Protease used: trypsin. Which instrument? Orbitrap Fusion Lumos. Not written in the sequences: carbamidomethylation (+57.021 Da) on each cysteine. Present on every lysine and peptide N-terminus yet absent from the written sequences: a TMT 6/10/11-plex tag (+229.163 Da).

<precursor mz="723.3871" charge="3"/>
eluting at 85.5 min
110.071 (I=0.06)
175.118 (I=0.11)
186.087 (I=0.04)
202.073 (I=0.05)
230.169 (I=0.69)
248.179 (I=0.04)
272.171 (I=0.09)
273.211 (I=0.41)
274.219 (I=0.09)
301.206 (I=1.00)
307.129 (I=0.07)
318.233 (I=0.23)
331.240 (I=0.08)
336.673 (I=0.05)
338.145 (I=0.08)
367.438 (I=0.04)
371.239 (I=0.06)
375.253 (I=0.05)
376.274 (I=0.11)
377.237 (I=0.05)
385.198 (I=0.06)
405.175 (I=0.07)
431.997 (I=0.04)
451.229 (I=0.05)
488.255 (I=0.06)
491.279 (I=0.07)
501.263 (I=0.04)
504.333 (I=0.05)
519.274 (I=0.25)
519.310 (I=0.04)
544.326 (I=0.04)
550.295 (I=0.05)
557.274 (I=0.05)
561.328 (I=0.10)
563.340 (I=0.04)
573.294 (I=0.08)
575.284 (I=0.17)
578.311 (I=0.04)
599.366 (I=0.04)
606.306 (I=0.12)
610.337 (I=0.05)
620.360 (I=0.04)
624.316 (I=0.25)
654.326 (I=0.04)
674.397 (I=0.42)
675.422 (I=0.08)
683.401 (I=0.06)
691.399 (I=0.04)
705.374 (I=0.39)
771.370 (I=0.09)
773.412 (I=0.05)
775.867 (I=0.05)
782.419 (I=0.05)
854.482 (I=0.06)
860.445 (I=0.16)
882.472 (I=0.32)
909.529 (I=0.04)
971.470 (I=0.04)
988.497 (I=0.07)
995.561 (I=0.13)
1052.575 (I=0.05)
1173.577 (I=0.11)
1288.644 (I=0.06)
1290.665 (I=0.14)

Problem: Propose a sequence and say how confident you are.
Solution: EESPPLIGQQSTVSDVPR (confidence 99%)

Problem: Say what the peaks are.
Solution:
- 175.118: y1
- 230.169: intact tag
- 272.171: y2
- 371.239: y3
- 488.255: b2
- 557.274: b3-H2O
- 573.294: y5
- 575.284: b3
- 654.326: b4-H2O
- 773.412: y7
- 854.482: a6
- 860.445: y8
- 882.472: b6
- 971.470: y9-NH3
- 988.497: y9
- 995.561: b7
- 1052.575: b8
- 1173.577: y11
- 1290.665: b10-H2O

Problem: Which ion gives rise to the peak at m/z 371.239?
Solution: m/z 371.239 is labelled y3, which refers to the last 3 residues (VPR), charge 1+.

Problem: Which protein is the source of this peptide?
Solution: Fibronectin (FN1, A0ABI7ZUC0), residues 1526 to 1543.